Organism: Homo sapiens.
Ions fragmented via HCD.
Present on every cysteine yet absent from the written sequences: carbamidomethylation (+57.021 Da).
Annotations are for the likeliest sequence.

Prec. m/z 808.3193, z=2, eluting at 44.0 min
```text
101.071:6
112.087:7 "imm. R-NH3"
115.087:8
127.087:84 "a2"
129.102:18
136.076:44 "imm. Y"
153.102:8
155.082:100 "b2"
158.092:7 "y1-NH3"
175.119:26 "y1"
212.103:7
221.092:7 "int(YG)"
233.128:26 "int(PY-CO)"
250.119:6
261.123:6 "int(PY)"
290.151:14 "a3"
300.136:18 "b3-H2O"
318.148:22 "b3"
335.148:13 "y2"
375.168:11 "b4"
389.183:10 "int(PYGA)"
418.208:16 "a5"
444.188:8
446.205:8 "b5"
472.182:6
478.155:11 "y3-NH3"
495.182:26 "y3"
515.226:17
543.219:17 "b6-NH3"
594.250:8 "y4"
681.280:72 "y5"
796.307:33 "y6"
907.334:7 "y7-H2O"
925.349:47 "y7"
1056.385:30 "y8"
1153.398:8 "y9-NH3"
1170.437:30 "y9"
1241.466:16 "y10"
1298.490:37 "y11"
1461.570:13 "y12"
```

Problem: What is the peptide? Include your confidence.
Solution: GPYGANMEDSVCCR - 0.99

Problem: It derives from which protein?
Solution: C-C motif chemokine 22 (CCL22, O00626), residues 25 to 38.

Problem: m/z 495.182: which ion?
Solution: m/z: 495.182 | Ion: y3 | Description: the last 3 residues (CCR), charge 1+

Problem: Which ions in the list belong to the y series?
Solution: y1, y2, y3, y4, y5, y6, y7, y8, y9, y10, y11 and y12.

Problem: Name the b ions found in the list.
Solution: b2, b3, b4 and b5.